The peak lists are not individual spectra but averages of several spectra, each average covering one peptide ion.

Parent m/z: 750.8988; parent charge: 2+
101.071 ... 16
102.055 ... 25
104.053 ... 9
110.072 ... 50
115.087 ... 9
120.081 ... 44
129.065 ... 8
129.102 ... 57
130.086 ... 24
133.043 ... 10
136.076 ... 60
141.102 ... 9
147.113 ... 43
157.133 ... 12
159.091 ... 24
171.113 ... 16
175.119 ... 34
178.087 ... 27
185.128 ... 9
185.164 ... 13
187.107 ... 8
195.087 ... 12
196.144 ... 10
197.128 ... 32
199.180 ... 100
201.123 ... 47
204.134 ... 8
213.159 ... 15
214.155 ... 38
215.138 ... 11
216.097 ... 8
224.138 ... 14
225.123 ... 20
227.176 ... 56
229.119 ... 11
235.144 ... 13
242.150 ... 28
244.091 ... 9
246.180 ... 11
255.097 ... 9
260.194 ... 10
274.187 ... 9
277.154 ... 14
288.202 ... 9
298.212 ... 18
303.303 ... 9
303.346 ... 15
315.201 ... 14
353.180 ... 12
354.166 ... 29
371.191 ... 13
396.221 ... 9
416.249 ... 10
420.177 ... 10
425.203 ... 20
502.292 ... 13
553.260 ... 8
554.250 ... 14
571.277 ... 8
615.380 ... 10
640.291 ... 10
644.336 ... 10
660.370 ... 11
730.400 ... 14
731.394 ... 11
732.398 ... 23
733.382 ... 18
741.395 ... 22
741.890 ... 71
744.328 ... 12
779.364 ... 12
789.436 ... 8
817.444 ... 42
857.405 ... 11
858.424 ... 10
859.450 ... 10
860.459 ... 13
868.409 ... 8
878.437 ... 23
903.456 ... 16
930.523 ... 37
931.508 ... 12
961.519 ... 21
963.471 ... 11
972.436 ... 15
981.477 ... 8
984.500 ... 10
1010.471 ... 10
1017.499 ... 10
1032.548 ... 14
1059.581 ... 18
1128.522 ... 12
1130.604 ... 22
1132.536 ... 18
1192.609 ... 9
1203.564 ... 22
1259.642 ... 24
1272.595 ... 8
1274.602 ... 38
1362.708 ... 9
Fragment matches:
- y1 +K, 147.113
- y2 +L, 260.194
- y4 +NQ, 502.292
- y5 +I, 615.380
- y6 +D, 730.400
- y7 +S, 817.444
- y8 +L, 930.523
- y9 +E, 1059.581
- y10 +A, 1130.604
- y11 +E, 1259.642
- b2 +QL, 242.150
- b3 +E, 371.191
- b5 +AE, 571.277
- y1-H2O, 129.102
- y1-NH3, 130.086
- b2-H2O, 224.138
- b2-NH3, 225.123
- b3-H2O, 353.180
- b3-NH3, 354.166
- b4-NH3, 425.203
- b5-H2O, 553.260
- b5-NH3, 554.250
- b8-H2O, 868.409
- b9-H2O, 981.477
- a1, 101.071
- a2, 214.155
- p-H2O^2, 741.890
- Imm-E, 102.055
- y6 M+1, 731.394
Top candidate: QLEAELSDINQLK
Match confidence: very high
Modifications: none
Molecular formula: C64H109N17O24
Explained intensity: 35%
Bonds covered: 10 of 12
Order taken from the database: Q1-L2, N10-Q11

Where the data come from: Sampled organism(s): Escherichia coli. The technique used to fragment the peptides was HCD.